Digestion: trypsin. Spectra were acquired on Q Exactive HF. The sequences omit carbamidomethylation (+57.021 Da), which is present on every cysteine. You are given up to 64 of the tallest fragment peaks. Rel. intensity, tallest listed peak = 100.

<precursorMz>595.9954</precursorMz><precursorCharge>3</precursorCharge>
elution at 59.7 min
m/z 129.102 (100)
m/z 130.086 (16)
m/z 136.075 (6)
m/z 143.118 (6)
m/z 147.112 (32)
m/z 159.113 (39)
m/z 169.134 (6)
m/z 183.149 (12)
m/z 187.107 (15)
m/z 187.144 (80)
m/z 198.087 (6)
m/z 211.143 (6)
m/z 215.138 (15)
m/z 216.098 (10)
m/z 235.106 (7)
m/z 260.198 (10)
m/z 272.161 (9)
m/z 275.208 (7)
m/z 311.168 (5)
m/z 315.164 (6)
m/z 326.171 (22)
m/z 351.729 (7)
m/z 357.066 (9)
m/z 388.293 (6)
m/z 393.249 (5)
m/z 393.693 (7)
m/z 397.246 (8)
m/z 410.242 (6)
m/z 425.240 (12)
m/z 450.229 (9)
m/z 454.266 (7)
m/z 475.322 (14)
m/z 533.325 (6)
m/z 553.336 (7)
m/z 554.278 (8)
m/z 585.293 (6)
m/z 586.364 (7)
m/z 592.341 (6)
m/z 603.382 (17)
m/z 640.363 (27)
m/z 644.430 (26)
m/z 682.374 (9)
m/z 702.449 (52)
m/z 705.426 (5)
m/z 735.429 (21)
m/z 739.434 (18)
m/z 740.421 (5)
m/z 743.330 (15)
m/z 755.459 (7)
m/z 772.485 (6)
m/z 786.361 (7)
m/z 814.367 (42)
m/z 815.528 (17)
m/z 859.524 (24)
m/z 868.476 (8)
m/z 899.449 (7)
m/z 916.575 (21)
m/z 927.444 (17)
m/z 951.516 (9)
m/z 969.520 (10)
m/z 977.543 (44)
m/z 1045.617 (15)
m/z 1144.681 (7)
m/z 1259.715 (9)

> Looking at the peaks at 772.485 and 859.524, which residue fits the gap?
The difference is 87.039, which corresponds to serine (S), residue mass 87.032.

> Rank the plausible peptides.
#1 GGDLRDEALSQSALLIK	0.99

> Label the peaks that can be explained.
129.102 y1-H2O | 187.144 y3 2+ | 814.367 b8 | 147.112 y1 | 644.430 y6 | 859.524 y8 | 927.444 b9 | 130.086 y1-NH3 | 743.330 b7 | 260.198 y2 | 272.161 ALS internal | 755.459 y7-NH3 | 772.485 y7
Probably co-isolated: SVKPLDVETIVQSLKK, charge 3, m/z 595.36; its peaks: 187.107 b2 | 275.208 y2 | 388.293 y3 | 475.322 y4 | 603.382 y5 | 640.363 b6 | 702.449 y6 | 739.434 b7 | 815.528 y7 | 868.476 b8 | 916.575 y8 | 969.520 b9 | 1045.617 y9 | 1259.715 y11